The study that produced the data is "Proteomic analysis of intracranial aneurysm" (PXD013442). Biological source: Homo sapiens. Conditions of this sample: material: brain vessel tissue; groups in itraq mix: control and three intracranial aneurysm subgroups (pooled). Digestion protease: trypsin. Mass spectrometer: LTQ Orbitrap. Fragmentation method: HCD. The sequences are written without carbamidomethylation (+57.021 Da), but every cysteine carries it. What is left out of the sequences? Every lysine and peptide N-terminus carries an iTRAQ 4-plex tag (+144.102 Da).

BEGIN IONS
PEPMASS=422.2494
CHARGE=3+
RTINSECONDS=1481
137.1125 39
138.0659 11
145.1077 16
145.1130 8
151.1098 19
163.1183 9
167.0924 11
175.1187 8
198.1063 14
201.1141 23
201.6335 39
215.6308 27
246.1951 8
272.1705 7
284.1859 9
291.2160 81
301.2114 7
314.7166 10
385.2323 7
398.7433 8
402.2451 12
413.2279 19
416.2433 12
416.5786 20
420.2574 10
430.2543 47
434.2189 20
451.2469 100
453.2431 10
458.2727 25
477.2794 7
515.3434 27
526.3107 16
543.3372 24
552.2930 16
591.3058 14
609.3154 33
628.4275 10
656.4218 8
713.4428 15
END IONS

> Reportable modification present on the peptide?
No.

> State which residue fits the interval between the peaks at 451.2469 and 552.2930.
Observed difference: 101.0461. Matching residue: threonine (T). Residue mass: 101.0477.

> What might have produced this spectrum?
REILGTCK (confidence 99%)

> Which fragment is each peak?
y2	451.2469
y1	291.2160
b2	430.2543
y4	609.3154
b2 2+	215.6308
a3	515.3434
b3	543.3372
y2-NH3	434.2189
b1 2+	151.1098
b2-NH3	413.2279
b3-NH3	526.3107
y3	552.2930
b5	713.4428
y4-H2O	591.3058
p-H2O 3+	416.2433
a4	628.4275
b6-H2O 2+	398.7433
b4	656.4218
b3 2+	272.1705
b1	301.2114

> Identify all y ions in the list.
y1, y2, y3 and y4.

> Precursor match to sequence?
+4.0 ppm, based on a calculated m/z of 422.2477.